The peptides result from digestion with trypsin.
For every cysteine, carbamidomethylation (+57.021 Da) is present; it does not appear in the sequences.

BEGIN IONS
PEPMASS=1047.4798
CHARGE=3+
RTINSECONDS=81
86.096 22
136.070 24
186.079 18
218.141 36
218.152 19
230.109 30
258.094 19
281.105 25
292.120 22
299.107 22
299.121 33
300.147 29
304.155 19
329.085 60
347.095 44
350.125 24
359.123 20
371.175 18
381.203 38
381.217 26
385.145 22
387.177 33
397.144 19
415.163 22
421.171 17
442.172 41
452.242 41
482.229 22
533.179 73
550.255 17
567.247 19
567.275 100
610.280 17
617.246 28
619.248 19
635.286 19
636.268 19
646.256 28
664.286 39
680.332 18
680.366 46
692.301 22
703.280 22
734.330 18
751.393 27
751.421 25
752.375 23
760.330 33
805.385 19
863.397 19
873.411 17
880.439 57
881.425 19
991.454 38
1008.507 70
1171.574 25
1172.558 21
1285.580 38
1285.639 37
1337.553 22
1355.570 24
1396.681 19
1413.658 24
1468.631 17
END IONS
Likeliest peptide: EGCFGLGGLYDEGLGTTQNYQEAIDAYAK
Match confidence: 99%
Mods: only the fixed ones
Elemental formula: C137H202N34O49S
Calculated monoisotopic mass: 3139.4081 Da
Share of listed intensity explained: 55%
Backbone bonds with an ion: 15 of 28
Residues the ladder does not order: E1-C3, F4-L6, G7-G13, G15-T17, A28-K29
Assigned peaks:
mz,ion
86.096,Imm-L/I
218.152,y2
230.109,TQ internal
329.085,b3-H2O
347.095,b3
381.217,y3
421.171,YQE internal
452.242,y4
533.179,b5-H2O
550.255,y5-NH3
567.275,y5
646.256,b6-H2O
664.286,b6
680.366,y6
703.280,b7-H2O
751.393,y7
760.330,b8-H2O
863.397,y8-NH3
873.411,b9-H2O
880.439,y8
991.454,y9-NH3
1008.507,y9
1171.574,y10
1285.580,y11
1337.553,b13-H2O
1355.570,b13
1396.681,y12-NH3
1413.658,y12
1468.631,b14